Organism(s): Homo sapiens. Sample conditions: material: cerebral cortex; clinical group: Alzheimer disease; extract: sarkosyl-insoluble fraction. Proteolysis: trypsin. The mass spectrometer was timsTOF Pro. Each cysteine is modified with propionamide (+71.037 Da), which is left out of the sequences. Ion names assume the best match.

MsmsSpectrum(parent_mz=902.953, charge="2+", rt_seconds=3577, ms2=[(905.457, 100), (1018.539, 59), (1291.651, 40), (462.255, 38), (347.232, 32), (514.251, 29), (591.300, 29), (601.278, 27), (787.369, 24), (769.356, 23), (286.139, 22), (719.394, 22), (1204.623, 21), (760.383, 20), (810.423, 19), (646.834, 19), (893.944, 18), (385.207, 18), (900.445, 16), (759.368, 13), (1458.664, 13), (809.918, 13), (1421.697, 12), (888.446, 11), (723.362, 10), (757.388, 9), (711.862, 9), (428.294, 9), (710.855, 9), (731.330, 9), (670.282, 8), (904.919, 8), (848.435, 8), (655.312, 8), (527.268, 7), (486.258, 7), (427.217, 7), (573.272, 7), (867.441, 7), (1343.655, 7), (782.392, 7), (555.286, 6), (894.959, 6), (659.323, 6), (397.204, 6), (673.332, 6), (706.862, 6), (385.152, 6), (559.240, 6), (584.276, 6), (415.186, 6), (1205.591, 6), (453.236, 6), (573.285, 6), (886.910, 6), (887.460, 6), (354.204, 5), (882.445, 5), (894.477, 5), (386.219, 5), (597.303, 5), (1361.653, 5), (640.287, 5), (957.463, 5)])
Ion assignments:
286.139,b3
347.232,y3
385.207,b4
453.236,y8++
462.255,y4
486.258,a5
514.251,b5
573.285,y5-H2O
591.300,y5
601.278,b6
710.855,y12++
719.394,y6
759.368,a7
760.383,y13++
769.356,b7-H2O
787.369,b7
809.918,y14++
810.423,y14++ iso1
848.435,y7
867.441,y15++
882.445,b8-H2O
887.460,y8-H2O
893.944,p-H2O++
900.445,b8
905.457,y8
957.463,b9
1018.539,y9
1204.623,y10
1291.651,y11
1343.655,b12
1458.664,b13
Leading candidate: ADVVESWIGEKEN(deam)SLK
Confidence: almost certain
Modifications: deamidation on N13; Calculated monoisotopic mass: 1803.8891 Da; Bonds covered: 13 of 15; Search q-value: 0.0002; Observed mass: 1803.891 Da